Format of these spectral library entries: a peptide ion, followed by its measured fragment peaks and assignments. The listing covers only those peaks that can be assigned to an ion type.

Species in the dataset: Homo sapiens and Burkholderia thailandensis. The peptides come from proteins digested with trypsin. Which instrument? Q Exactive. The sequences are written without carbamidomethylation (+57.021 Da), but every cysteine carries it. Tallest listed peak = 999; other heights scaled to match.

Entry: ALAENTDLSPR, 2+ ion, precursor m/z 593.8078
157.134|999 a2
173.092|133 internal AE-28
175.119|90 y1
185.129|756 b2
201.087|200 internal AE
255.145|44 y2-17
256.166|187 b3
272.172|165 y2
314.171|34 internal LAE
315.129|50 internal AEN
359.204|208 y3
385.207|38 b4
392.702|57 y7-18(2+)
472.289|283 y4
492.742|48 y9-18(2+)
493.239|48 y9-17(2+)
587.314|184 y5
688.360|203 y6
784.388|55 y7-18
785.387|73 y7-17
802.406|531 y7
913.438|66 y8-18
914.429|66 y8-17
931.455|373 y8
984.482|45 y9-18
985.470|81 y9-17
1002.492|724 y9
Confidence: firm, 99%

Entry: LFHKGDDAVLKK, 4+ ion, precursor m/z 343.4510
110.072|270 H immonium
120.081|490 F immonium
129.102|999 y1-18
130.086|239 y1-17
147.113|287 y1
233.165|145 a2
235.671|78 y4-17(2+)
275.208|161 y2
370.880|109 y10(3+)
388.292|231 y3
419.903|139 y11(3+)
487.362|75 y4
555.817|59 y10(2+)
Confidence: firm, 99%